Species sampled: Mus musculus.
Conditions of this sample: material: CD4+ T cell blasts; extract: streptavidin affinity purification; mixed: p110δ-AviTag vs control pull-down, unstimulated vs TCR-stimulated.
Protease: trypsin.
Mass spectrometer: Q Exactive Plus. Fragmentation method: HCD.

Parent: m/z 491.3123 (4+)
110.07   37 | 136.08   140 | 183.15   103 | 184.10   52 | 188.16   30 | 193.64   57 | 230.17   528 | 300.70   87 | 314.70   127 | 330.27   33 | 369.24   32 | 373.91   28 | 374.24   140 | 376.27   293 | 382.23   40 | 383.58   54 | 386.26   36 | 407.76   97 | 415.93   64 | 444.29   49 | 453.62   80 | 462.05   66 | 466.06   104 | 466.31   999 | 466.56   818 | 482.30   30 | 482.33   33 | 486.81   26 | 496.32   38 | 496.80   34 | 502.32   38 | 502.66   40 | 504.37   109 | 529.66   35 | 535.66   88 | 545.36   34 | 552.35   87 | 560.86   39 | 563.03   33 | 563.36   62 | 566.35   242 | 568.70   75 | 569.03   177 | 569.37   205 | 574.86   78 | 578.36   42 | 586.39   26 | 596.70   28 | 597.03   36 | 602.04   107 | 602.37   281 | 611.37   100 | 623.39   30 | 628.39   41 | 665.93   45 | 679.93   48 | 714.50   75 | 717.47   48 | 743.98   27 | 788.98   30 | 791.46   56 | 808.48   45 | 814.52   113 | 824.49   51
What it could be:
1. [TMT6plex]-RLEYK[TMT6plex]PIK[Succinyl]K[TMT6plex] - 80%
Marked peaks:
110.07   37 <?> | 136.08   140 <immonium Y> | 183.15   103 <?> | 184.10   52 <?> | 188.16   30 <?> | 193.64   57 <b(1) 2+> | 230.17   528 <intact tag> | 300.70   87 <?> | 314.70   127 <b(3) 2+> | 330.27   33 <?> | 369.24   32 <?> | 373.91   28 <?> | 374.24   140 <?> | 376.27   293 <y(1)> | 382.23   40 <?> | 383.58   54 <b(5) 3+> | 386.26   36 <?> | 407.76   97 <y(4) 2+> | 415.93   64 <b(6) 3+> | 444.29   49 <?> | 453.62   80 <b(7) 3+> | 462.05   66 <?> | 466.06   104 <?> | 466.31   999 <?> | 466.56   818 <?> | 482.30   30 <?> | 482.33   33 <b(2)-NH3> | 486.81   26 <p-H2O 4+> | 496.32   38 <?> | 496.80   34 <?> | 502.32   38 <?> | 502.66   40 <?> | 504.37   109 <?> | 529.66   35 <b(8) 3+> | 535.66   88 <?> | 545.36   34 <?> | 552.35   87 <?> | 560.86   39 <?> | 563.03   33 <?> | 563.36   62 <?> | 566.35   242 <b(5)-NH3 2+> | 568.70   75 <?> | 569.03   177 <?> | 569.37   205 <?> | 574.86   78 <b(5) 2+> | 578.36   42 <?> | 586.39   26 <y(5) 2+> | 596.70   28 <?> | 597.03   36 <?> | 602.04   107 <?> | 602.37   281 <?> | 611.37   100 <b(3)-NH3> | 623.39   30 <b(6) 2+> | 628.39   41 <b(3)> | 665.93   45 <?> | 679.93   48 <b(7) 2+> | 714.50   75 <?> | 717.47   48 <y(3)> | 743.98   27 <?> | 788.98   30 <y(8) 2+> | 791.46   56 <b(4)> | 808.48   45 <?> | 814.52   113 <y(4)> | 824.49   51 <?>